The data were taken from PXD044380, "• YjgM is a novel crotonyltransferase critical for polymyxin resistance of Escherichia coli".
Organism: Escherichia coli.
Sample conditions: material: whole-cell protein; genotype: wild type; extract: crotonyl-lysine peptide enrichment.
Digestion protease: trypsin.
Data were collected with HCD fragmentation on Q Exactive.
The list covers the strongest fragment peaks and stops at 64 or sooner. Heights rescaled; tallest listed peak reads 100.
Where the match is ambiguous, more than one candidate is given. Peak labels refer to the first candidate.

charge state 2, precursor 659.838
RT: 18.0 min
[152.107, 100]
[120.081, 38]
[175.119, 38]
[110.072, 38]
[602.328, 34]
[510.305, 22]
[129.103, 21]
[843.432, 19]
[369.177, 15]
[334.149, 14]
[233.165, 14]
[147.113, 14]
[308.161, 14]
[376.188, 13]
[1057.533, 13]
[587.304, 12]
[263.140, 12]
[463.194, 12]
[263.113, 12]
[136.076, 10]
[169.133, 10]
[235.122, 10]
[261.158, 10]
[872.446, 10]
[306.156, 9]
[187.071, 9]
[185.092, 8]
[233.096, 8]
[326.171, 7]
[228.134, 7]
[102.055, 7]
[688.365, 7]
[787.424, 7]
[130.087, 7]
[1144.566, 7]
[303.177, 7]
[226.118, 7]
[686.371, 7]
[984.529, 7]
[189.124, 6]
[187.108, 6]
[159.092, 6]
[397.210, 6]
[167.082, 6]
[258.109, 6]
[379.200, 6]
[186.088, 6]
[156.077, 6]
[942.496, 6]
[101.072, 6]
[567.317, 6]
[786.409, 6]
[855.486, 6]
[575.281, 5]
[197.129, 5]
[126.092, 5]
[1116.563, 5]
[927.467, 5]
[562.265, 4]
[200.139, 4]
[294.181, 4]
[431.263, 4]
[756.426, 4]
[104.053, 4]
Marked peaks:
147.113: y1 +K
261.158: y2 +N
575.281: y6
688.365: y7 +L
787.424: y8 +V
602.328: y11++ +GK[Crotonyl]Y
369.177: b3 +DGK[Crotonyl]
872.446: b8
129.103: y1-H2O
130.087: y1-NH3
102.055: imm(E)
136.076: imm(Y)
What it could be: {"DGK[Crotonyl]YVLAGEGNK": "99%"}
PTMs: crotonylation on K3; Protein's organism: Escherichia coli; Neutral mass: 1317.661 Da; Residues whose order the peaks leave open: G2-K3, A7-G8, E9-G10